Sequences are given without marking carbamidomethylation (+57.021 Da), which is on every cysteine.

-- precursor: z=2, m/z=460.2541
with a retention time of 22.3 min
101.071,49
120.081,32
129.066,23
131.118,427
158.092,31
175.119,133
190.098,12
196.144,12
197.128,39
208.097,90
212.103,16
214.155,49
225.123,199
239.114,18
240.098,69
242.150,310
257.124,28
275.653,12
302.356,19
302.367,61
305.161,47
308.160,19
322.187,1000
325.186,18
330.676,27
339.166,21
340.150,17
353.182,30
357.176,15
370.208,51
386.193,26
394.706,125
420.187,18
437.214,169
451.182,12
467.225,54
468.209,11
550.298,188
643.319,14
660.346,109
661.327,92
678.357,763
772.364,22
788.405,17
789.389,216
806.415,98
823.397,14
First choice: LQQIDFR
Estimated confidence: high, 99%
Mods: none | Chemical formula: C41H66N12O12 | Precursor mass error: +1.4 ppm | Share of listed intensity explained: 79% | Cleavages seen: 6 of 6 | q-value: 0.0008 | Observed mass: 918.494 Da | Residues whose order the peaks leave open: none
Fragment matches: [(101.071, "immonium Q"), (120.081, "immonium F"), (158.092, "y(1)-NH3"), (175.119, "y(1)"), (214.155, "a(2)"), (225.123, "b(2)-NH3"), (242.150, "b(2)"), (257.124, "QQ internal"), (275.653, "y(4)++"), (305.161, "y(2)-NH3"), (322.187, "y(2)"), (330.676, "y(5)-H2O++"), (353.182, "b(3)-NH3"), (357.176, "QID internal"), (370.208, "b(3)"), (394.706, "y(6)-H2O++"), (420.187, "y(3)-NH3"), (437.214, "y(3)"), (550.298, "y(4)"), (660.346, "y(5)-H2O"), (661.327, "y(5)-NH3"), (678.357, "y(5)"), (788.405, "y(6)-H2O"), (789.389, "y(6)-NH3"), (806.415, "y(6)")]

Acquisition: The sample comes from Legionella pneumophila. Enzyme: trypsin. How were the spectra acquired? On Q Exactive, using HCD.